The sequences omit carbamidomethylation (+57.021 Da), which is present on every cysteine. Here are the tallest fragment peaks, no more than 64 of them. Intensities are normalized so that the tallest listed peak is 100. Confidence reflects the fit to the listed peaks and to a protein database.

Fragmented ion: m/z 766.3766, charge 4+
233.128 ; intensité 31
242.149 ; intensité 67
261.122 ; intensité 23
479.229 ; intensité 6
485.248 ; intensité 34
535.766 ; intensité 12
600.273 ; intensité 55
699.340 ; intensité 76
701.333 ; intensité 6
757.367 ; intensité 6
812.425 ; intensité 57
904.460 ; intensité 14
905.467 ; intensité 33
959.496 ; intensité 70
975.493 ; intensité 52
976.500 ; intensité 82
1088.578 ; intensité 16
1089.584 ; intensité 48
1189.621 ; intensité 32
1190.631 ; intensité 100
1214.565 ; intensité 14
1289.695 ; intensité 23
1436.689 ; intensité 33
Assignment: IPYMVTIHDAWWISDFQFLVDHNSK
Match confidence: 0.90
Modifications: none; Elemental formula: C145H204N34O38S; Theoretical neutral mass: 3061.4796 Da; Precursor mass error: -0.8 ppm; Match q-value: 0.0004; Protein match: Glycosyl transferase (PP_1786, Q88LZ0)
Fragment annotation:
- 485.248: y4
- 535.766: b9(2+)
- 600.273: y5
- 699.340: y6
- 757.367: b12(2+)
- 812.425: y7
- 959.496: y8
- 1436.689: y12

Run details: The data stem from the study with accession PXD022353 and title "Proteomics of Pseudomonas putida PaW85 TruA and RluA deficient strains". Taxon: Pseudomonas putida KT2440. Conditions of this sample: strain: PaW85 (KT2440 isogenic); material: whole cells; genotype: rluA deletion; medium: M9 glucose + casamino acids; time: mid-log phase. The protease here was trypsin. Spectrometer: LTQ Orbitrap XL.